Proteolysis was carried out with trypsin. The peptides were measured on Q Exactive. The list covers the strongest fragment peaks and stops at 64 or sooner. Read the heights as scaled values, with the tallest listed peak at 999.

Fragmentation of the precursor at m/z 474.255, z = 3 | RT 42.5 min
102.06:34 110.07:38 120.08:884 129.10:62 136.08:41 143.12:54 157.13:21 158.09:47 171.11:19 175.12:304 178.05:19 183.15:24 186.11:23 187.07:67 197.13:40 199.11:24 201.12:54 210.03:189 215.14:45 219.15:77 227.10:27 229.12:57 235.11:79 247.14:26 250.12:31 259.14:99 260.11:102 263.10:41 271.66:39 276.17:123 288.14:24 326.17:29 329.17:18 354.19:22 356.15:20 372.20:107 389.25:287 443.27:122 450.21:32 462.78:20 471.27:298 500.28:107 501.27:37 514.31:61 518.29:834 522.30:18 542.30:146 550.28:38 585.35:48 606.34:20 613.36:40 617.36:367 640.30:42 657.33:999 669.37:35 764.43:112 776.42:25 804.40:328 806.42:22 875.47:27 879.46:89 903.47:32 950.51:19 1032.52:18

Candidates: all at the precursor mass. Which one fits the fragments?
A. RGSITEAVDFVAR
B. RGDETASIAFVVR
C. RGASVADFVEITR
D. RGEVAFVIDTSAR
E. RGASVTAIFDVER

C fits best. b and y ions with a match: 1 for A, 1 for B, 16 for C, 1 for D and 4 for E.

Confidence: confident, 99%
Labelled peaks: y1 (175.12); y2 (276.17); y3 (389.25); y4 (518.29); y5 (617.36); y6 (764.43); y7 (879.46); b4 (372.20); b5 (471.27); b6 (542.30); b6(2+) (271.66); b7 (657.33); b7(2+) (329.17); b8 (804.40); b9 (903.47); b10 (1032.52); y1-17 (158.09); y2-17 (259.14); y4-18 (500.28); b4-18 (354.19); b7-17 (640.30); a5 (443.27); a6 (514.31); a9 (875.47); VA-28 internal (143.12); VA internal (171.11); AD internal (187.07); IT-18 internal (197.13); VE-28 internal (201.12); IT internal (215.14); FV-28 internal (219.15); VE internal (229.12); DF-28 internal (235.11); FV internal (247.14); DF internal (263.10); imm E (102.06); imm F (120.08)